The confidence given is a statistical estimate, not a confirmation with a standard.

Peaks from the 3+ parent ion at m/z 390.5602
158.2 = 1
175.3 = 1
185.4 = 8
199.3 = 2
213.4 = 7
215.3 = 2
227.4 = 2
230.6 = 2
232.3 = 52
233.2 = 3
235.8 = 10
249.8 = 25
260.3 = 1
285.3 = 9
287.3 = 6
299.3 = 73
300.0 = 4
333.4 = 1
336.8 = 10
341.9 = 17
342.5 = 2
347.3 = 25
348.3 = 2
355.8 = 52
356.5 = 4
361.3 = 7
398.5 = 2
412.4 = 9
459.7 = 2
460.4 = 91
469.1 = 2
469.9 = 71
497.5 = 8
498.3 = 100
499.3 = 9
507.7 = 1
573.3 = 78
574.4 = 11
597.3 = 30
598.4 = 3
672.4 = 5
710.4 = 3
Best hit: (tmt)-MHVLLDGR
Confidence in the match: very high
Could also be: none in contention
Calculated monoisotopic mass: 1168.6590 Da
Explained intensity: 87%
Cleavages seen: 6 of 7
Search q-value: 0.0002
Organism: Paratrimastix pyriformis
Precursor neutral mass: 1168.659 Da
Order not shown by the fragments: G7-R8
Identified fragments:
158.2 = 1 "unknown"
175.3 = 1 "unknown"
185.4 = 8 "unknown"
199.3 = 2 "unknown"
213.4 = 7 "unknown"
215.3 = 2 "unknown"
227.4 = 2 "unknown"
230.6 = 2 "y4^2+"
232.3 = 52 "y2"
233.2 = 3 "unknown"
235.8 = 10 "unknown"
249.8 = 25 "b2^2+"
260.3 = 1 "unknown"
285.3 = 9 "unknown"
287.3 = 6 "y5^2+"
299.3 = 73 "b3^2+"
300.0 = 4 "unknown"
333.4 = 1 "unknown"
336.8 = 10 "y6^2+"
341.9 = 17 "unknown"
342.5 = 2 "unknown"
347.3 = 25 "y3"
348.3 = 2 "unknown"
355.8 = 52 "b4^2+"
356.5 = 4 "unknown"
361.3 = 7 "b1"
398.5 = 2 "unknown"
412.4 = 9 "b5^2+"
459.7 = 2 "unknown"
460.4 = 91 "y4"
469.1 = 2 "unknown"
469.9 = 71 "b6^2+"
497.5 = 8 "unknown"
498.3 = 100 "b2 or b7^2+"
499.3 = 9 "unknown"
507.7 = 1 "unknown"
573.3 = 78 "y5"
574.4 = 11 "y5 isotope"
597.3 = 30 "b3"
598.4 = 3 "b3 isotope"
672.4 = 5 "y6"
710.4 = 3 "b4"

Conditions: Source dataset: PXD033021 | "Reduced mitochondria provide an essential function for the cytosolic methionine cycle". The specimen is from Paratrimastix pyriformis. The sample: material: cells; tmt channels: differential centrifugation subcellular fractions (LOPIT). The digestion used trypsin. The fragmentation method was CID, and the measurements were made on Orbitrap Fusion. Low-resolution MS/MS; allow 0.5 m/z on fragment masses.